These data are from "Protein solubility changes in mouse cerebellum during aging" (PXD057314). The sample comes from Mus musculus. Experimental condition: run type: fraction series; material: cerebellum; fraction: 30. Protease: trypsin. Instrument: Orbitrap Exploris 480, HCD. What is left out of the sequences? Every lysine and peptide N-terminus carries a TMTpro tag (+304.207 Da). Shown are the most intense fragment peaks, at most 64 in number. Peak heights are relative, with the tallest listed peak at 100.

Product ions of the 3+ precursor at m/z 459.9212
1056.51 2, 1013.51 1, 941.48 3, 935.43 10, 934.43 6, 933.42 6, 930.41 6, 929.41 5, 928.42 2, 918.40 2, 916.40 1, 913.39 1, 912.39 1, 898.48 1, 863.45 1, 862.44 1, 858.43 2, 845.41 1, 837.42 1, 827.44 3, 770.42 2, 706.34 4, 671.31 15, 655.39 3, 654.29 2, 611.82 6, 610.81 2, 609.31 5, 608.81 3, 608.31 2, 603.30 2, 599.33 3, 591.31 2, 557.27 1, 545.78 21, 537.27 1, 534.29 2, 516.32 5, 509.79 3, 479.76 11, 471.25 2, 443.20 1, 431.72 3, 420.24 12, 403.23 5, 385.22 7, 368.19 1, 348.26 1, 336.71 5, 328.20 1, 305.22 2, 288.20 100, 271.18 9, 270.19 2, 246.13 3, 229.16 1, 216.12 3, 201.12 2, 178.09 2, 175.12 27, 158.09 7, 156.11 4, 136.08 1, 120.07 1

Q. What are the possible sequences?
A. DNGDRIDLR
Match confidence: firm
Next best: nothing close

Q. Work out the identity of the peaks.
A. 158.09 = y1-NH3 | 175.12 = y1 | 270.19 = y2-H2O | 271.18 = y2-NH3 | 288.20 = y2 | 305.22 = tag ion | 328.20 = y5-NH3^2 | 336.71 = y5^2 | 385.22 = y3-H2O | 403.23 = y3 | 420.24 = b1 | 431.72 = b5^2 | 443.20 = int NGDR | 471.25 = y8-NH3^2 | 479.76 = y8^2 | 516.32 = y4 | 534.29 = b2 | 537.27 = b7-NH3^2 | 545.78 = b7^2 | 591.31 = b3 | 655.39 = y5-NH3 | 706.34 = b4 | 770.42 = y6-NH3 | 827.44 = y7-NH3 | 845.41 = b5-NH3 | 862.44 = b5 | 941.48 = y8-NH3